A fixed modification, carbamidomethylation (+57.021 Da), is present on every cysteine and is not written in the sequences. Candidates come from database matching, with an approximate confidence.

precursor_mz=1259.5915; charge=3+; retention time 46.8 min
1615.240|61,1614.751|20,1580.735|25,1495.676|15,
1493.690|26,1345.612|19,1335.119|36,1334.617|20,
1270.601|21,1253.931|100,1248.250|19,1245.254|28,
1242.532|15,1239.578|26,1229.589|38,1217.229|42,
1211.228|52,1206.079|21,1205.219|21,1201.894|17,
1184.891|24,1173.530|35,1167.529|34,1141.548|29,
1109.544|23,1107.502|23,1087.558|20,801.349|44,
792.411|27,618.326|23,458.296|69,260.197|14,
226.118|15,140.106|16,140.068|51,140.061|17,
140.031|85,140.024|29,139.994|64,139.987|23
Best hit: PQGPQQRPPLLQQCCNELHQEEPLCVCPTLK + a sodium ion in place of a proton (+21.982 Da) (site open), 40%
Precursor neutral mass: 3775.753 Da
Peak assignments:
260.197 → y2 +LK
458.296 → y4 +PT
618.326 → y5 +C
1087.558 → y9
1495.676 → y12 +QEE(na)
226.118 → b2 +PQ
792.411 → b7
1141.548 → b19 2+
1345.612 → b22 2+ +QEE(na)

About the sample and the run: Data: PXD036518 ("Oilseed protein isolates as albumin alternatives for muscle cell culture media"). Proteins were proteolysed with trypsin. The peptide ions were fragmented by HCD; the mass spectrometer was Orbitrap Exploris 480.